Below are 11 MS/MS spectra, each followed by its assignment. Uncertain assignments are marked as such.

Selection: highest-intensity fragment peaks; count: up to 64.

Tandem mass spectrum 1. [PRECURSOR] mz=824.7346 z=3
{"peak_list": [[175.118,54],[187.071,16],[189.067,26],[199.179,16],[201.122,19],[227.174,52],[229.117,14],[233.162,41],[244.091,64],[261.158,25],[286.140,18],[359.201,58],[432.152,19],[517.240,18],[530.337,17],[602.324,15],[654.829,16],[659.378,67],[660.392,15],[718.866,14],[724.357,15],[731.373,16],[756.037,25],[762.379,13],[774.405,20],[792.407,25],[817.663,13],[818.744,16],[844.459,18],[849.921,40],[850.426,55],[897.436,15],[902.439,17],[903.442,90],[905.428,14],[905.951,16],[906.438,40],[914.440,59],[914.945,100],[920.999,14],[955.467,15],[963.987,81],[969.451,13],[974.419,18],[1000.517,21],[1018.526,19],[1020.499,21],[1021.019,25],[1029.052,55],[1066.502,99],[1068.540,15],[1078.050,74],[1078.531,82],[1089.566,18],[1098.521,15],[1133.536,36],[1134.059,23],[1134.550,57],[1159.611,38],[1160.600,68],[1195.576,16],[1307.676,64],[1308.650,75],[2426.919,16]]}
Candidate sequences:
  GMQDLVEDFKNKYEDEINKR picked at isotope +1 90%
Modified residues: none
Formula: C106H167N29O37S
Intensity explained: 43%
From protein: Keratin, type II cytoskeletal 6A (KRT6A, P02538)
Peak assignments: 175.118: y1 | 189.067: b2 | 432.152: b4 | 530.337: y4 | 654.829: y10++ | 659.378: y5 | 718.866: y11++ | 774.405: y6 | 792.407: y12++ | 849.921: y13++ | 850.426: y13++ M+1 | 903.442: y7 | 905.428: y14-H2O++ | 914.440: y14++ | 914.945: y14++ M+1 | 955.467: y15-NH3++ | 963.987: y15++ | 1066.502: y8 | 1133.536: y18-NH3++ | 1308.650: y10

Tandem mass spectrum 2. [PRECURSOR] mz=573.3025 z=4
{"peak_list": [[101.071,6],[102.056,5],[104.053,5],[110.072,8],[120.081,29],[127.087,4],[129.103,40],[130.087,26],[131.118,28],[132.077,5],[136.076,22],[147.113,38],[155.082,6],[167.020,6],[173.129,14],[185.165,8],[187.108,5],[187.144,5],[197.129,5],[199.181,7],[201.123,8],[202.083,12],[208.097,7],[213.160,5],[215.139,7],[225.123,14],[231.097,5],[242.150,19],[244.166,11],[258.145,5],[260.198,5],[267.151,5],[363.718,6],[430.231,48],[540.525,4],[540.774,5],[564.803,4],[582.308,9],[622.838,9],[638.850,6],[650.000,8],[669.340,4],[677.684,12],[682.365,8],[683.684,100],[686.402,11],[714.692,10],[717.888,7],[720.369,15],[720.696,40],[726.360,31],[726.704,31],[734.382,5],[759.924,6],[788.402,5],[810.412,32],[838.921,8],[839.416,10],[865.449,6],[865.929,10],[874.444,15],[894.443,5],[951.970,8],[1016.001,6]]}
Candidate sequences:
  LQTNRDGAASLSYRVLDGPEK 98%
Modified residues: none
Formula: C97H160N30O34
Intensity explained: 48%
From protein: Nuclear pore membrane glycoprotein 210 (NUP210, Q8TEM1)
Peak assignments: 101.071: immonium Q | 102.056: immonium E | 127.087: internal GP-CO | 129.103: y1-H2O | 130.087: y1-NH3 | 136.076: immonium Y | 147.113: y1 | 155.082: internal GP | 173.129: internal SL-CO | 185.165: internal VL-CO | 187.108: y3++ | 201.123: internal SL | 213.160: internal VL | 225.123: b2-NH3 | 242.150: b2 | 258.145: y2-H2O | 430.231: y4 | 582.308: y10++ | 638.850: y11++ | 650.000: y18+++ | 682.365: y12++ | 683.684: y19+++ | 717.888: y13++

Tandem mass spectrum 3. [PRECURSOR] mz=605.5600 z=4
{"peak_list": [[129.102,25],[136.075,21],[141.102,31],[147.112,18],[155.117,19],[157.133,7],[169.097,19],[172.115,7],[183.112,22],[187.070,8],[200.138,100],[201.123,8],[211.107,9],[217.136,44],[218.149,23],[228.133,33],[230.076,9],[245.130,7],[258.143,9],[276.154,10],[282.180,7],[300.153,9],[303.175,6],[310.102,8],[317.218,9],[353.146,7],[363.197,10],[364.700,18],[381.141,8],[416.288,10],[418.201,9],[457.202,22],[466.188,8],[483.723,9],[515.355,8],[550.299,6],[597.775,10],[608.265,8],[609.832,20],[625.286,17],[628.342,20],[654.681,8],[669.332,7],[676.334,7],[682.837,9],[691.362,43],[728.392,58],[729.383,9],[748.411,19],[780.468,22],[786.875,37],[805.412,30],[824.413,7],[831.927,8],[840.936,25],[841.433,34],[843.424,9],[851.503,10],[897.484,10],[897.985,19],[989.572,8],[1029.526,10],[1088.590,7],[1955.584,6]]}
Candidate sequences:
  NIDNPALADIYTEHAHQVVVAK picked at isotope +1 85%
  NIDN[Deamidated]PALADIYTEHAHQVVVAK 5%
A deamidated peptide is hard to tell from a heavier isotope of the unmodified one.
Modified residues: none
Formula: C107H168N30O34
Intensity explained: 60%
From protein: WD repeat-containing protein 1 (WDR1, O75083)
Peak assignments, taking the likeliest candidate: 129.102: y1-H2O | 136.075: immonium Y | 141.102: internal PA-CO | 147.112: y1 | 169.097: internal PA | 187.070: internal AD | 200.138: a2 | 201.123: y2-NH3 | 211.107: b2-NH3 | 218.149: y2 | 228.133: b2 | 230.076: internal DN | 282.180: internal PAL | 300.153: internal LAD | 317.218: y3 | 416.288: y4 | 457.202: b4 | 515.355: y5 | 550.299: y10-H2O++ | 608.265: b6-NH3 | 609.832: y11++ | 625.286: b6 | 654.681: y18+++ | 691.362: y12++ | 780.468: y7 | 805.412: y14++ | 831.927: y15-H2O++ | 840.936: y15++ | 841.433: y15++ M+1 | 851.503: y8 | 897.484: y16++ | 897.985: y16++ M+1 | 1029.526: y19-H2O++

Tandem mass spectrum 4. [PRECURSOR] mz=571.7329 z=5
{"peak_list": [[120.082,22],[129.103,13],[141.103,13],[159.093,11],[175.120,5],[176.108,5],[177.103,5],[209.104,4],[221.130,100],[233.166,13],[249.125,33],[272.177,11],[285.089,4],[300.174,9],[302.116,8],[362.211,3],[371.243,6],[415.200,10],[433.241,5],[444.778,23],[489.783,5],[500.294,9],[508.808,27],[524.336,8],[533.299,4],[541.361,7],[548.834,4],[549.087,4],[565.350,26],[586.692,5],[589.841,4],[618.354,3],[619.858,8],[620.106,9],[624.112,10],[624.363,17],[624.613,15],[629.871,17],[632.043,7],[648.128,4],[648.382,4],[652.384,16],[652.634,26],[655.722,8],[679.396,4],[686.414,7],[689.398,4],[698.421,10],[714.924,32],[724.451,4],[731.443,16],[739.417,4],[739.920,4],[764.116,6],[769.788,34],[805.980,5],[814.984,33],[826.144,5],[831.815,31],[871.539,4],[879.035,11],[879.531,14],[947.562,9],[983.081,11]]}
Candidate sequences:
  TFIWDVKAHKSIGLELQFSIPRLR 99%
Modified residues: none
Formula: C134H212N36O33
Intensity explained: 71%
From protein: CUB domain-containing protein 1 (CDCP1, Q9H5V8)
Peak assignments: 120.082: immonium F | 159.093: immonium W | 175.120: y1 | 209.104: internal AH | 221.130: a2 | 249.125: b2 | 272.177: internal IW-CO | 300.174: internal IW | 302.116: internal WD | 362.211: b3 | 371.243: y6++ | 415.200: internal IWD | 444.778: y7++ | 500.294: y8-NH3++ | 508.808: y8++ | 524.336: y4-NH3 | 541.361: y4 | 565.350: y9++ | 629.871: y10++ | 632.043: y16+++ | 655.722: y17+++ | 686.414: y11++ | 698.421: y18+++ | 714.924: y12++ | 724.451: y6-NH3 | 731.443: y19+++ | 769.788: y20+++ | 805.980: y14-H2O++ | 814.984: y14++ | 831.815: y21+++ | 879.035: y15++ | 879.531: y15++ M+1 | 947.562: y16++ | 983.081: y17++

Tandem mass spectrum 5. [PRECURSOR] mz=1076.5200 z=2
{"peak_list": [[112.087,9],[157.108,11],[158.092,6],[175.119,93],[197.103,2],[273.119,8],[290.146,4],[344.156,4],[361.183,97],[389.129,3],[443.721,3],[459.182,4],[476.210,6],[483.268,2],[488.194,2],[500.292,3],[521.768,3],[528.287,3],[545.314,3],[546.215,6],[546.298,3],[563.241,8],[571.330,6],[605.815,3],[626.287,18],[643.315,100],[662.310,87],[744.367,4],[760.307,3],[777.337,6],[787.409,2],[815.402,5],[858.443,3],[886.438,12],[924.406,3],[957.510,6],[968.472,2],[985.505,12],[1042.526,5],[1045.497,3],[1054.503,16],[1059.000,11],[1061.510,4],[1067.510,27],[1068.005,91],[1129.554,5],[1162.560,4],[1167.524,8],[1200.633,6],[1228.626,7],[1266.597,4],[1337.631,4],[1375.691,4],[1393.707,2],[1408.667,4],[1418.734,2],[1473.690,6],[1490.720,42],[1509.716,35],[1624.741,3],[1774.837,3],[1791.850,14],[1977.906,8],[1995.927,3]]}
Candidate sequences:
  RGTGGVDTAAVGSVFDVSN[Deamidated]ADR 99%
Modified residues: deamidation on N19
Formula: C88H142N28O35
Intensity explained: 93%
From protein: Creatine kinase M-type (CKM, P06732)
Peak assignments: 112.087: immonium R-NH3 | 157.108: y1-H2O | 158.092: y1-NH3 | 175.119: y1 | 197.103: b2-NH3 | 273.119: y2-NH3 | 290.146: y2 | 344.156: y3-NH3 | 361.183: y3 | 389.129: internal SN[Deamidated]AD | 459.182: y4-NH3 | 476.210: y4 | 500.292: a6 | 521.768: b12++ | 528.287: b6 | 546.215: y5-NH3 | 563.241: y5 | 605.815: b14-H2O++ | 626.287: b7-NH3 | 643.315: b7 | 662.310: y6 | 744.367: b8 | 760.307: y7-NH3 | 777.337: y7 | 787.409: a9 | 815.402: b9 | 858.443: a10 | 886.438: b10 | 924.406: y8 | 957.510: a11 | 968.472: b11-NH3 | 985.505: b11 | 1042.526: b12 | 1067.510: prec-H2O++ | 1068.005: prec-NH3++ | 1129.554: b13 | 1167.524: y11 | 1200.633: a14 | 1228.626: b14 | 1266.597: y12 | 1337.631: y13 | 1375.691: b15 | 1408.667: y14 | 1473.690: b16-NH3 | 1490.720: b16 | 1509.716: y15 | 1624.741: y16 | 1774.837: b19-NH3 | 1791.850: b19 | 1977.906: b21 | 1995.927: y21

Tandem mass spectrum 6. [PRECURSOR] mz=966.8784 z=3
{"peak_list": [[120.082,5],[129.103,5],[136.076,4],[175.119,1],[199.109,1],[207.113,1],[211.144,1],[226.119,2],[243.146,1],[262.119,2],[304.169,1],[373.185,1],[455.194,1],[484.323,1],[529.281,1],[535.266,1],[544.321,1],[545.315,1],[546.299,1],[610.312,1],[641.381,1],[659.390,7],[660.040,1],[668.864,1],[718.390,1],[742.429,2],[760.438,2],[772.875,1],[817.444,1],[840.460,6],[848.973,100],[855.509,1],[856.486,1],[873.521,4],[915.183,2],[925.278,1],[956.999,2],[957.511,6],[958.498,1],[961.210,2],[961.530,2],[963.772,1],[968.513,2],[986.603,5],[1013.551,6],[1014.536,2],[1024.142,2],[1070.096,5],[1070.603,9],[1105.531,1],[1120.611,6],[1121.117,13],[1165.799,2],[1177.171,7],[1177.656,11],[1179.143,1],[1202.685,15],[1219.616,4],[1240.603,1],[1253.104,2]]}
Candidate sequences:
  GVFNKLTLLTDPPTARLTSSLEAGLQR 90%
Modified residues: none
Formula: C128H216N36O40
Intensity explained: 76%
From protein: Vacuolar protein sorting-associated protein 11 homolog (VPS11, Q9H270)
Peak assignments: 120.082: immonium F | 129.103: a2 | 175.119: y1 | 199.109: internal PT | 243.146: internal NK | 262.119: internal FN | 304.169: b3 | 529.281: b5-NH3 | 544.321: y5 | 546.299: b5 | 641.381: b6-H2O | 659.390: b6 | 742.429: b7-H2O | 760.438: b7 | 840.460: y16-NH3++ | 848.973: y16++ | 855.509: b8-H2O | 856.486: b8-NH3 | 873.521: b8 | 956.999: y18++ | 961.210: prec-NH3+++ | 961.530: b18-NH3++ | 986.603: b9 | 1070.096: y20++ | 1070.603: y20++ M+1 | 1120.611: y21++ | 1121.117: y21++ M+1 | 1177.171: y22++ | 1202.685: b11

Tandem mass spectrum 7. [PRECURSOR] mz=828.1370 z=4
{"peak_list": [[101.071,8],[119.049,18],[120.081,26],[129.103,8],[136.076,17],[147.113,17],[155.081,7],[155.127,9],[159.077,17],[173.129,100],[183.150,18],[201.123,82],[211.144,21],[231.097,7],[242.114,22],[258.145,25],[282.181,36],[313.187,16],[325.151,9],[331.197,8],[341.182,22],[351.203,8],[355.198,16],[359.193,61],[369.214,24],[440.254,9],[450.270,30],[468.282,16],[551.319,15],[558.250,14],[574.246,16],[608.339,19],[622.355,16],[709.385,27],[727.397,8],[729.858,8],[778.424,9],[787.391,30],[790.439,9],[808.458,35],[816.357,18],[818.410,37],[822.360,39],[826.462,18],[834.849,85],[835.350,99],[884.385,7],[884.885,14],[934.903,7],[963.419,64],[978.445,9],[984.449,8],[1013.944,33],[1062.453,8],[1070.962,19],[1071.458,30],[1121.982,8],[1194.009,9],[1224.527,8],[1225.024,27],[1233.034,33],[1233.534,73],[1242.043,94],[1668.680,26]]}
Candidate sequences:
  TVGTPIASVPGSTN[Deamidated]TGTVPGSEKDSDSMETEEK 55%
  TVGTPIASVPGSTNTGTVPGSEKDSDSMETEEK picked at isotope +1 35%
A deamidated peptide is hard to tell from a heavier isotope of the unmodified one.
From protein: 26S proteasome non-ATPase regulatory subunit 1 (PSMD1, Q99460)
Peak assignments, taking the likeliest candidate: 129.103: y1-H2O | 147.113: y1 | 155.081: internal PG | 159.077: internal GT | 173.129: a2 | 183.150: internal PI-CO | 201.123: b2 | 211.144: internal PI | 231.097: internal ET | 242.114: internal PGS | 258.145: b3 | 282.181: internal PIA | 331.197: a4 | 341.182: b4-H2O | 355.198: internal VGTP | 359.193: b4 | 369.214: internal GTPI | 468.282: internal PIASV | 551.319: b6-H2O | 622.355: b7-H2O | 709.385: b8-H2O | 727.397: b8 | 808.458: b9-H2O | 826.462: b9 | 834.849: y15++ | 835.350: y7-H2O | 884.385: y16++ | 884.885: y16++ M+1 | 934.903: y17++ | 963.419: y18++ | 984.449: y29+++ | 1013.944: y19++ | 1062.453: y20-H2O++ | 1071.458: y20++ | 1121.982: y21++ | 1194.009: y23++ | 1233.534: y24-H2O++ | 1668.680: y15

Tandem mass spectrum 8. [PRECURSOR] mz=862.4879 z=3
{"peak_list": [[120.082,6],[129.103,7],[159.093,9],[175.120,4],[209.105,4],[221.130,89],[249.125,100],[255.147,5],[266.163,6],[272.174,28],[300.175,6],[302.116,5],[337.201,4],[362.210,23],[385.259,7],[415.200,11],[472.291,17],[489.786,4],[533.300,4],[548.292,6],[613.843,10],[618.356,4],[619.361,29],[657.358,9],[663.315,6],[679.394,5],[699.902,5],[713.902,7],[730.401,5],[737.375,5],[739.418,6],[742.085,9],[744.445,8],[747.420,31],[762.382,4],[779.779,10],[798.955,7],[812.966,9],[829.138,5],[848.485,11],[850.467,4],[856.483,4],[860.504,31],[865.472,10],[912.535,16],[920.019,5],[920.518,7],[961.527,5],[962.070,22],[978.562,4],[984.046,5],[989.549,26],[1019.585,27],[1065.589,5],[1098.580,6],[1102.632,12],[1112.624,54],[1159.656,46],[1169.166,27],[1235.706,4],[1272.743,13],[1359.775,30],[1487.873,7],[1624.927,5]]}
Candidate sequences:
  TFIWDVKAHKSIGLELQFSIPR 99%
Modified residues: none
Formula: C122H189N31O31
Intensity explained: 92%
From protein: CUB domain-containing protein 1 (CDCP1, Q9H5V8)
Peak assignments: 120.082: immonium F | 159.093: immonium W | 175.120: y1 | 209.105: internal AH | 221.130: a2 | 249.125: b2 | 255.147: y2-NH3 | 266.163: internal HK | 272.174: y2 | 300.175: internal IW | 302.116: internal WD | 337.201: internal KAH | 362.210: b3 | 385.259: y3 | 415.200: internal IWD | 472.291: y4 | 548.292: b4 | 613.843: b10++ | 619.361: y5 | 657.358: b11++ | 663.315: b5 | 713.902: b12++ | 730.401: y6-NH3 | 742.085: y19+++ | 744.445: y13++ | 747.420: y6 | 762.382: b6 | 779.779: y20+++ | 798.955: b14++ | 812.966: y14++ | 848.485: y15++ | 856.483: prec-H2O+++ | 860.504: y7 | 912.535: y16++ | 920.019: b16++ | 920.518: b16++ M+1 | 961.527: b8 | 962.070: y17++ | 984.046: b17++ | 989.549: y8 | 1019.585: y18++ | 1098.580: b9 | 1102.632: y9 | 1112.624: y19++ | 1159.656: y10 | 1169.166: y20++ | 1272.743: y11 | 1359.775: y12 | 1487.873: y13 | 1624.927: y14

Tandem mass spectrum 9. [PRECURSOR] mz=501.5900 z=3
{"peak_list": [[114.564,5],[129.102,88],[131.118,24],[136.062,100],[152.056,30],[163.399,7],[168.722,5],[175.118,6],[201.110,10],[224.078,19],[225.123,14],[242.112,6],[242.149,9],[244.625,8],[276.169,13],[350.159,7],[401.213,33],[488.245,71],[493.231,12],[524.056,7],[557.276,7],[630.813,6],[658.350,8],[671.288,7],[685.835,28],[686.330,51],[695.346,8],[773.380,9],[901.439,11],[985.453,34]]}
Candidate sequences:
  IQFKPDDGISPER picked at isotope +1 90%
Modified residues: none
Formula: C66H104N18O22
Intensity explained: 52%
From protein: Far upstream element-binding protein 3 (FUBP3, Q96I24)
Peak assignments: 175.118: y1 | 201.110: y3++ | 225.123: b2-NH3 | 242.149: b2 | 244.625: y4++ | 276.169: internal FK | 401.213: y3 | 488.245: y4 | 493.231: y9++ | 557.276: y10++ | 630.813: y11++ | 658.350: y6 | 685.835: y12-H2O++ | 686.330: y12-NH3++ | 773.380: y7 | 901.439: b8 | 985.453: y9

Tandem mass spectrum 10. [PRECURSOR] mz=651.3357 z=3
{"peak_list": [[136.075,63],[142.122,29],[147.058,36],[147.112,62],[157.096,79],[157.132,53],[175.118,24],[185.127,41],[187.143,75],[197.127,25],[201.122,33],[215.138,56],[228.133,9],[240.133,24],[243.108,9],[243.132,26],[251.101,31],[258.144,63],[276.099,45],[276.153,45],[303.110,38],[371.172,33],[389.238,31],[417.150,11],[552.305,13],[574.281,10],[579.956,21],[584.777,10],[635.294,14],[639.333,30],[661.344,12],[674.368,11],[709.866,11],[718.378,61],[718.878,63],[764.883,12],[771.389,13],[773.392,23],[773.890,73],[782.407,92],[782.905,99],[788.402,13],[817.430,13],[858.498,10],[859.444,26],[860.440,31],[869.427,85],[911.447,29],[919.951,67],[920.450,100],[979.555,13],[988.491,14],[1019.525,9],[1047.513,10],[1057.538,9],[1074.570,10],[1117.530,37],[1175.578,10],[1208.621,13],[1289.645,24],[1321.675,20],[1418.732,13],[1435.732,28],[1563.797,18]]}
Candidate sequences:
  [Carbamyl]-ITMQNLNDRLASYLEK 99%
Modified residues: carbamylation on the N-terminus
Formula: C83H138N24O28S
Intensity explained: 43%
From protein: Keratin, type I cytoskeletal 13 (KRT13, P13646)
Peak assignments: 136.075: immonium Y | 147.112: y1 | 157.096: b1 | 240.133: b2-H2O | 258.144: b2 | 276.153: y2 | 371.172: b3-H2O | 389.238: y3 | 552.305: y4 | 639.333: y5 | 709.866: y12-NH3++ | 718.378: y12++ | 718.878: y12++ M+1 | 773.890: y13-NH3++ | 782.407: y13++ | 782.905: y13++ M+1 | 979.555: y8 | 1208.621: y10 | 1418.732: y12-NH3 | 1563.797: y13

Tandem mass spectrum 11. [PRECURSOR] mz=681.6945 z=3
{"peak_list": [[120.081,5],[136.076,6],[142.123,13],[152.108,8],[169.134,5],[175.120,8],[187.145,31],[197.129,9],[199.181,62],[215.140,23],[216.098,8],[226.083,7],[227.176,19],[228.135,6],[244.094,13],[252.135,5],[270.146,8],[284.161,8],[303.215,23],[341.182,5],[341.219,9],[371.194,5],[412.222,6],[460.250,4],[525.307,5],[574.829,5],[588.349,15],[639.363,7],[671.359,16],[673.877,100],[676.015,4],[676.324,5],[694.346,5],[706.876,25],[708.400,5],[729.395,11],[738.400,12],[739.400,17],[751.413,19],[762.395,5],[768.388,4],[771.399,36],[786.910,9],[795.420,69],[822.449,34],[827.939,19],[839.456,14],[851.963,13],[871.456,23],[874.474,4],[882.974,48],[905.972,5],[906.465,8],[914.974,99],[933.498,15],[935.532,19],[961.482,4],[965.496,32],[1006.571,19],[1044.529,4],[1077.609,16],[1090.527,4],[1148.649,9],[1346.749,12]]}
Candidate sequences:
  LTSSLEAGLQRDLLM[Oxidation]HSR 90%
Modified residues: oxidation on M15
Formula: C85H147N27O29S
Intensity explained: 43%
From protein: Vacuolar protein sorting-associated protein 11 homolog (VPS11, Q9H270)
Peak assignments: 175.120: y1 | 187.145: a2 | 197.129: b2-H2O | 215.140: b2 | 284.161: b3-H2O | 371.194: b4-H2O | 639.363: y11-CH4SO++ | 671.359: y11++ | 676.015: prec-NH3+++ | 706.876: y12++ | 739.400: y13-CH4SO++ | 762.395: y13-H2O++ | 771.399: y13++ | 827.939: y14++ | 839.456: y15-CH4SO++ | 871.456: y15++ | 882.974: y16-CH4SO++ | 905.972: y16-H2O++ | 906.465: y16-NH3++ | 914.974: y16++ | 933.498: y17-CH4SO++ | 965.496: y17++

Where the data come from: The sample under study is from Homo sapiens. Digestion: trypsin. MS/MS fragmentation: HCD.